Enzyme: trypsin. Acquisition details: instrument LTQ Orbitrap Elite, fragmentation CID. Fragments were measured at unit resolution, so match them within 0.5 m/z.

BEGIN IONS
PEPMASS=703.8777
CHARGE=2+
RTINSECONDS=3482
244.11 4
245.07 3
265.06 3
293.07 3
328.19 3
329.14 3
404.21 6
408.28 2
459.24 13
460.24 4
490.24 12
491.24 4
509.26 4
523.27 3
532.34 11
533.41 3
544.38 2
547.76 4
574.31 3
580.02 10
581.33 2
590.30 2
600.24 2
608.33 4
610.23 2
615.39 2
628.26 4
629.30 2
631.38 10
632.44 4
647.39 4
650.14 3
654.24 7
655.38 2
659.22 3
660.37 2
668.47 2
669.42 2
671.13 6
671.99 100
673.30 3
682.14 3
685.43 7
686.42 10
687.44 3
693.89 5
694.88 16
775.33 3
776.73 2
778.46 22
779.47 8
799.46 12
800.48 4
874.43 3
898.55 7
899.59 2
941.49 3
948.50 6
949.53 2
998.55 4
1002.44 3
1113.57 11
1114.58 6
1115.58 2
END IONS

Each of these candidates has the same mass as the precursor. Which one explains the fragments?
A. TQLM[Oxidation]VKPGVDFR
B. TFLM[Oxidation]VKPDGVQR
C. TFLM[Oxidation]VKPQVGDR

Chosen: B (TFLM[Oxidation]VKPDGVQR). b and y ion matches: 3 for A, 10 for B and 8 for C.

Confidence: almost certain, 99%
Identified fragments:
ion	m/z
y4	459.24
y4 13C	460.24
b4	509.26
y9^2+	523.27
y5	574.31
y10^2+	580.02
b5-18	590.30
b5	608.33
parent-18^2+	694.88
y7	799.46
y7 13C	800.48
y8	898.55
y8 13C	899.59
b8	948.50
b8 13C	949.53